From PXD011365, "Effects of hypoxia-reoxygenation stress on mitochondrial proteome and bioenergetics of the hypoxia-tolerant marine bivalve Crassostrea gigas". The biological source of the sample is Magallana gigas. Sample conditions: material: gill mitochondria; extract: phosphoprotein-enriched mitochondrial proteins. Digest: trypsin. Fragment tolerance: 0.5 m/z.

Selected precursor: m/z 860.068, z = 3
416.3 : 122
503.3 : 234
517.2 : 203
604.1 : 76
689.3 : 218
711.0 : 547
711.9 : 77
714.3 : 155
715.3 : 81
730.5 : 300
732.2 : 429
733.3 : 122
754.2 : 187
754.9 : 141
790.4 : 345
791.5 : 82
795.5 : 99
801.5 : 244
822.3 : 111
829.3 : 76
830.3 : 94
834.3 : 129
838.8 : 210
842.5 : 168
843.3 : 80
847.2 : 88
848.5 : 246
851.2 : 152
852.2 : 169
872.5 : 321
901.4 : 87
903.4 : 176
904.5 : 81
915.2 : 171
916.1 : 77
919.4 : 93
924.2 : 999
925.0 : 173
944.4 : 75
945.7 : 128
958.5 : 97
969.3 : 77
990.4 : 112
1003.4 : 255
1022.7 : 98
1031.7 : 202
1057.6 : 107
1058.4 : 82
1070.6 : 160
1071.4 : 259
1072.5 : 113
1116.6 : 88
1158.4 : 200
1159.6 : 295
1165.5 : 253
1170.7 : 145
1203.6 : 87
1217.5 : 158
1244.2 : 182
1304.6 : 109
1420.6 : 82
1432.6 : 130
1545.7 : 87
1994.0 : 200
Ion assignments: 689.3 is y6; 790.4 is y7; 903.4 is y8; 1420.6 is y12; 711.0 is y12++; 754.2 is y13++; 924.2 is y16++; 1031.7 is y18++; 517.2 is b4; 604.1 is b5; 732.2 is b6; 829.3 is b7; 958.5 is b8; 1071.4 is b9; 1158.4 is b10; 838.8 is b14++; 945.7 is b16++; 1159.6 is b20++; 1022.7 is y18-H2O++; 714.3 is b6-H2O; 733.3 is b6 iso1; 791.5 is y7 iso1; 904.5 is y8 iso1; 1072.5 is b9 iso1
Matches:
* C[Carbamidomethyl]EQVSQPELSPC[Carbamidomethyl]FLLTNDQANK | probable
Modified residues: carbamidomethylation on C1 and carbamidomethylation on C12 | Calculated mass: 2577.1839 Da | Cleavages seen: 11 of 21 | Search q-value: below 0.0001 | Order taken from the database: C1-V4, P11-L14, N17-A20, N21-K22